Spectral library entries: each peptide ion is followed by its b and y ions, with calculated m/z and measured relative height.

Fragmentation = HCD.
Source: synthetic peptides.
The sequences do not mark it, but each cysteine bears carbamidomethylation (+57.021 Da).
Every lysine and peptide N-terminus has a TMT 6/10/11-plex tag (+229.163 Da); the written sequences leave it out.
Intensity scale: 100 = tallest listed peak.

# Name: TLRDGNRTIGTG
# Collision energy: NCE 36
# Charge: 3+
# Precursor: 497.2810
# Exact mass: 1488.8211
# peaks
(177.087 | 100) <y2>;
(358.219 | 94) <b4 2+>;
(775.406 | 74) <y8>;
(300.705 | 55) <b3 2+>;
(331.218 | 52) <b1>;
(444.302 | 45) <b2>;
(890.433 | 45) <y9>;
(443.751 | 39) <b6 2+>;
(234.108 | 23) <y3>;
(580.313 | 23) <y11 2+>;
(347.193 | 19) <y4>;
(604.341 | 13) <y6>;
(718.384 | 13) <y7>;
(386.729 | 10) <b5 2+>;
(521.801 | 10) <b7 2+>;
(523.771 | 10) <y10 2+>;
(628.867 | 6) <b9 2+>;
(572.325 | 3) <b8 2+>;
(886.494 | 3) <b6>
$$$$

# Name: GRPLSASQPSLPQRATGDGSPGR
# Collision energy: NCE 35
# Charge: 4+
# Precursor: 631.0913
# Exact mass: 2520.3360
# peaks
(748.384 | 100) <y15 2+>;
(683.706 | 86) <b18 3+>;
(473.247 | 71) <y5>;
(513.798 | 57) <b8 2+>;
(605.841 | 43) <b10 2+>;
(662.383 | 43) <b11 2+>;
(599.800 | 29) <y12 2+>;
(731.724 | 29) <b20 3+>;
(175.119 | 14) <y1>;
(783.082 | 14) <b22 3+>;
(817.380 | 14) <y9>;
(855.930 | 14) <y17 2+>
$$$$

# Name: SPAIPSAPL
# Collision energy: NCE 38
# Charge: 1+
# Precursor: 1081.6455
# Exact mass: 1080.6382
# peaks
(485.292 | 100) <b3>;
(598.376 | 48) <b4>;
(317.202 | 37) <b1>;
(229.155 | 24) <y2>;
(782.461 | 9) <b6>;
(484.277 | 6) <y5>;
(300.192 | 5) <y3>;
(414.255 | 3) <b2>;
(853.498 | 2) <b7>;
(597.361 | 1) <y6>;
(695.429 | 1) <b5>
$$$$

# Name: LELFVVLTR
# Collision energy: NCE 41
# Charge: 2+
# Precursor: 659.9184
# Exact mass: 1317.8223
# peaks
(732.449 | 100) <b4>;
(831.518 | 73) <b5>;
(175.119 | 66) <y1>;
(585.381 | 50) <b3>;
(472.297 | 44) <b2>;
(343.254 | 32) <b1>;
(930.586 | 29) <b6>;
(976.583 | 25) <y8>;
(847.540 | 23) <y7>;
(276.167 | 13) <y2>;
(734.456 | 12) <y6>;
(1144.718 | 9) <b8>;
(389.251 | 8) <y3>;
(488.319 | 8) <y4>;
(587.388 | 8) <y5>;
(1043.670 | 5) <b7>
$$$$

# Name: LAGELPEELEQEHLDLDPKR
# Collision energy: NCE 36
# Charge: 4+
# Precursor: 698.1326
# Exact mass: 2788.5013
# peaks
(315.218 | 100) <y3 2+>;
(600.355 | 82) <b4>;
(713.440 | 70) <b5>;
(629.430 | 37) <y3>;
(611.859 | 18) <y8 2+>;
(804.931 | 16) <y11 2+>;
(429.274 | 15) <y5 2+>;
(740.409 | 13) <y10 2+>;
(676.380 | 12) <y9 2+>;
(175.119 | 11) <y1>;
(471.313 | 11) <b3>;
(1068.578 | 11) <b8>;
(861.473 | 10) <y12 2+>;
(343.254 | 8) <b1>;
(414.291 | 8) <b2>;
(939.535 | 8) <b7>;
(543.329 | 7) <y7 2+>;
(925.994 | 7) <y13 2+>;
(1039.042 | 6) <y15 2+>;
(693.030 | 5) <y15 3+>;
(486.787 | 4) <y6 2+>;
(857.541 | 4) <y5>;
(990.515 | 4) <y14 2+>;
(972.568 | 3) <y6>;
(1081.047 | 3) <b17 2+>;
(408.242 | 2) <y8 3+>;
(574.651 | 2) <y12 3+>;
(852.936 | 2) <b13 2+>;
(966.991 | 2) <b15 2+>;
(1085.652 | 2) <y7>;
(1181.661 | 2) <b9>;
(1310.704 | 2) <b10>;
(744.457 | 1) <y4>;
(909.478 | 1) <b14 2+>;
(1567.805 | 1) <b12>
$$$$

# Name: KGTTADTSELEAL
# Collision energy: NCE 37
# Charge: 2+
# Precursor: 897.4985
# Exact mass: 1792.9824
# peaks
(675.369 | 100) <b9 2+>;
(516.808 | 88) <b6 2+>;
(610.848 | 42) <b8 2+>;
(567.332 | 29) <b7 2+>;
(731.911 | 22) <b10 2+>;
(796.433 | 13) <b11 2+>;
(587.428 | 10) <b1>;
(1032.609 | 10) <b6>;
(132.102 | 9) <y1>;
(203.139 | 6) <y2>;
(1349.731 | 6) <b9>;
(644.450 | 3) <b2>;
(846.545 | 3) <b4>;
(1133.657 | 3) <b7>;
(1220.689 | 3) <b8>;
(745.497 | 2) <b3>;
(831.951 | 2) <b12 2+>;
(917.582 | 2) <b5>;
(1462.815 | 1) <b10>
$$$$

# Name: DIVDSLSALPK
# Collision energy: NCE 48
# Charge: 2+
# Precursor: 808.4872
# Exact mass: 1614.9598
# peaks
(345.197 | 100) <b1>;
(473.328 | 57) <y2>;
(672.377 | 48) <b4>;
(458.281 | 35) <b2>;
(376.276 | 21) <y1>;
(759.409 | 21) <b5>;
(557.350 | 16) <b3>;
(872.493 | 7) <b6>;
(959.525 | 7) <b7>;
(586.413 | 3) <y3>;
(1030.562 | 2) <b8>;
(429.287 | 1) <y6 2+>;
(657.450 | 1) <y4>;
(744.482 | 1) <y5>
$$$$

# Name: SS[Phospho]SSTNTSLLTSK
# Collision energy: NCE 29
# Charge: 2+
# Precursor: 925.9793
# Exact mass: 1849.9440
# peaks
(376.276 | 100) <y1>;
(564.355 | 88) <y3>;
(463.308 | 67) <y2>;
(677.440 | 60) <y4>;
(317.202 | 42) <b1>;
(1367.758 | 33) <y11>;
(484.201 | 28) <b2>;
(978.603 | 26) <y7>;
(790.524 | 25) <y5>;
(1092.646 | 24) <y8>;
(1280.726 | 18) <y10>;
(1193.694 | 17) <y9>;
(571.233 | 10) <b3>;
(873.355 | 10) <b6>;
(1287.603 | 10) <b10>;
(658.265 | 7) <b4>;
(1061.435 | 3) <b8>
$$$$

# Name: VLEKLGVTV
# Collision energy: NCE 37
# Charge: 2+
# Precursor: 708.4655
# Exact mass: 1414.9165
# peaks
(549.868 | 100) <b6 2+>;
(599.402 | 90) <b7 2+>;
(329.239 | 47) <b1>;
(649.926 | 38) <b8 2+>;
(521.357 | 35) <b5 2+>;
(464.815 | 33) <b4 2+>;
(1087.692 | 28) <y8>;
(571.365 | 25) <b3>;
(442.323 | 18) <b2>;
(845.566 | 17) <y6>;
(974.608 | 13) <y7>;
(219.134 | 10) <y2>;
(1098.729 | 4) <b6>;
(928.623 | 3) <b4>
$$$$

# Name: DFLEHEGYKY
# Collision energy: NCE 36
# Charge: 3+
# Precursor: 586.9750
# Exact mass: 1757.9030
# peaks
(734.392 | 100) <b4>;
(759.424 | 53) <y4>;
(605.350 | 33) <b3>;
(888.466 | 31) <y5>;
(436.229 | 25) <b5 2+>;
(492.266 | 25) <b2>;
(539.339 | 20) <y2>;
(529.261 | 11) <b7 2+>;
(500.750 | 10) <b6 2+>;
(702.402 | 10) <y3>;
(345.197 | 9) <b1>;
(871.451 | 6) <b5>;
(513.266 | 5) <y6 2+>;
(1025.525 | 4) <y6>;
(182.081 | 1) <y1>;
(610.793 | 1) <b8 2+>;
(1154.568 | 1) <y7>
$$$$

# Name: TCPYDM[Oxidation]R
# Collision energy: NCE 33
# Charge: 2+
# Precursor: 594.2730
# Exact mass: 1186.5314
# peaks
(866.392 | 100) <b5>;
(322.154 | 63) <y2>;
(491.249 | 15) <b2>;
(175.119 | 7) <y1>;
(331.218 | 7) <b1>;
(751.365 | 5) <b4>;
(697.297 | 2) <y5>;
(857.328 | 2) <y6>;
(1013.427 | 1) <b6>
$$$$

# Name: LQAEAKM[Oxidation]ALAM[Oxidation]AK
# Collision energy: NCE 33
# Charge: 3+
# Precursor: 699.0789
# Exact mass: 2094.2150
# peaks
(677.404 | 100) <y8 2+>;
(715.926 | 15) <b9 2+>;
(343.254 | 12) <b1>;
(376.276 | 9) <y1>;
(550.347 | 9) <b6 2+>;
(659.384 | 9) <b8 2+>;
(665.385 | 9) <y4>;
(671.393 | 9) <b4>;
(751.444 | 9) <b10 2+>;
(447.313 | 6) <y2>;
(471.313 | 6) <b2>;
(623.865 | 6) <b7 2+>;
(876.991 | 6) <y12 2+>;
(542.350 | 3) <b3>;
(594.348 | 3) <y3>;
(712.922 | 3) <y9 2+>
$$$$